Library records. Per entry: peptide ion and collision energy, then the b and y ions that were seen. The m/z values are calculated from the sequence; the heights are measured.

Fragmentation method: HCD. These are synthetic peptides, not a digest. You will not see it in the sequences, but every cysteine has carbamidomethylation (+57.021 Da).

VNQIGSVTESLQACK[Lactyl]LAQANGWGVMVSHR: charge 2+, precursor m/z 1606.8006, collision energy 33
<peaks>
342.177, int 9999 "b3"
785.409, int 9315 "y7"
399.210, int 9247 "y3"
1341.648, int 8051 "y12"
1213.589, int 7382 "y11"
1412.685, int 6796 "y13"
1028.509, int 6454 "y9"
1142.552, int 6284 "y10"
629.319, int 6005 "y5"
1525.769, int 5644 "y14"
312.178, int 4411 "y2"
175.119, int 4038 "y1"
1725.885, int 3711 "y15"
214.119, int 3647 "b2"
498.278, int 3357 "y4"
1243.111, int 2240 "b23(2+)"
728.387, int 2003 "y6"
</peaks>

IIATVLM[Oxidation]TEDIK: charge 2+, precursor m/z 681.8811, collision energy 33
<peaks>
227.175, int 9999 "b2"
1136.587, int 9770 "y10"
865.434, int 7450 "y7"
1065.550, int 4184 "y9"
964.502, int 3205 "y8"
752.349, int 3142 "y6"
605.314, int 2739 "y5"
260.197, int 2318 "y2"
298.213, int 1921 "b3"
147.113, int 1756 "y1"
375.224, int 1495 "y3"
399.260, int 998 "b4"
504.266, int 967 "y4"
1249.671, int 895 "y11"
433.220, int 476 "y7(2+)"
498.329, int 454 "b5"
482.755, int 217 "y8(2+)"
533.278, int 159 "y9(2+)"
</peaks>

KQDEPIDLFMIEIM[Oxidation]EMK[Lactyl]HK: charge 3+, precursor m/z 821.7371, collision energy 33
<peaks>
1246.617, int 9999 "y9"
939.478, int 5244 "b8"
1086.547, int 4152 "b9"
147.113, int 4123 "y1"
826.394, int 3960 "b7"
1217.587, int 3205 "b10"
1133.533, int 2934 "y8"
891.406, int 2644 "y6"
257.161, int 1853 "b2"
1004.490, int 1478 "y7"
711.367, int 1249 "b6"
470.243, int 1247 "b8(2+)"
609.297, int 1111 "b10(2+)"
501.230, int 1089 "b4"
</peaks>

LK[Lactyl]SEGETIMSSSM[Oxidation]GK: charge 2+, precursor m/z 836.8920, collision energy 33
<peaks>
314.207, int 9999 "b2"
1359.577, int 9745 "y13"
743.306, int 5942 "y7"
612.266, int 5131 "y6"
1143.502, int 4145 "y11"
401.239, int 3757 "b3"
957.438, int 3584 "y9"
525.234, int 2893 "y5"
204.134, int 2505 "y2"
856.390, int 1999 "y8"
1272.545, int 1805 "y12"
438.202, int 1655 "y4"
351.170, int 1640 "y3"
147.113, int 1183 "y1"
1086.481, int 933 "y10"
817.394, int 839 "b7"
780.350, int 702 "y14(2+)"
</peaks>

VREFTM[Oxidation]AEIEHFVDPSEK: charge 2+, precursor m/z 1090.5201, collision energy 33
<peaks>
460.240, int 9999 "y4"
575.267, int 1360 "y5"
1222.577, int 1260 "b10"
860.904, int 1037 "b14(2+)"
1720.800, int 937 "b14"
363.187, int 936 "y3"
680.322, int 908 "b11(2+)"
276.155, int 893 "y2"
821.404, int 812 "y7"
147.113, int 674 "y1"
674.336, int 629 "y6"
753.856, int 550 "b12(2+)"
958.463, int 508 "y8"
1605.773, int 360 "b13"
980.451, int 324 "b8"
1093.535, int 266 "b9"
1359.636, int 261 "b11"
803.390, int 255 "b13(2+)"
1087.505, int 185 "y9"
256.177, int 139 "b2"
</peaks>